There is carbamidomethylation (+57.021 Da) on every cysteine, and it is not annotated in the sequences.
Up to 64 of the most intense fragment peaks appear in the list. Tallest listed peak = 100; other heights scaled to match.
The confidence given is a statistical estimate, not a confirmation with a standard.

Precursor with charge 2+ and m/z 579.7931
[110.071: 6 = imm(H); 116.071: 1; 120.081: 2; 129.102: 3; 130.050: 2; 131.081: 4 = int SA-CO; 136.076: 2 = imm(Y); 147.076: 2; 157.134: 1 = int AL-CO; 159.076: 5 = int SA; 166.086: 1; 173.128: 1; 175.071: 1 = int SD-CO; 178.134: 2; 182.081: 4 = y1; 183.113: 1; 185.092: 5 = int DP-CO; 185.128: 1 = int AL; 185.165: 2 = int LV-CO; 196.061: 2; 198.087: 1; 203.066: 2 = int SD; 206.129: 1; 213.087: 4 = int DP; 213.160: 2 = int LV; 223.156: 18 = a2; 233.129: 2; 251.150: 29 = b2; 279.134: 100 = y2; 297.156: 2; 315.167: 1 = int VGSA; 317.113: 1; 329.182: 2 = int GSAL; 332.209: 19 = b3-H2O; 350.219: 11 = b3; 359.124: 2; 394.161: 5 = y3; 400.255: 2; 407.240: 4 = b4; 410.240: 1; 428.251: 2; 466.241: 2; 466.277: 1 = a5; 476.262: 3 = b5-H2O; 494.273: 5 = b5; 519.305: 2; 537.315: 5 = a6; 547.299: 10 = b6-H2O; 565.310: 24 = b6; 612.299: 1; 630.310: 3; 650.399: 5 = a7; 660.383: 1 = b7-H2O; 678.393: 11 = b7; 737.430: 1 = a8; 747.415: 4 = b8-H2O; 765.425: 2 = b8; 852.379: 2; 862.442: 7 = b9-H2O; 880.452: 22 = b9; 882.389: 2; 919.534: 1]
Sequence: HLVGSALSDPY (99%)
Modifications: none
Molecular formula: C52H79N13O17
Monoisotopic mass: 1157.5717 Da
Mass error: -0.0 ppm
Intensity explained: 88%
Protein: Probable citrate synthase, mitochondrial (cts-1, P34575)
Location: 278-288
Neutral mass: 1157.572 Da
Order not fixed by the main ion series: H1-L2

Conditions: Taxon: Caenorhabditis elegans. Sample details: strain: syp-4::ha(ie29); gfp::cosa-1(meIs8); genotype: HA-tagged SYP-4, GFP-tagged COSA-1; material: meiotic nuclei from germline; time: young adult (48 hours after L1); medium: peptone-enriched nematode growth medium with E. coli OP50; treatment: bait: anti-HA antibody (SYP-4::HA); extract: anti-HA immunoprecipitation, in-gel digestion. The protease here was chymotrypsin.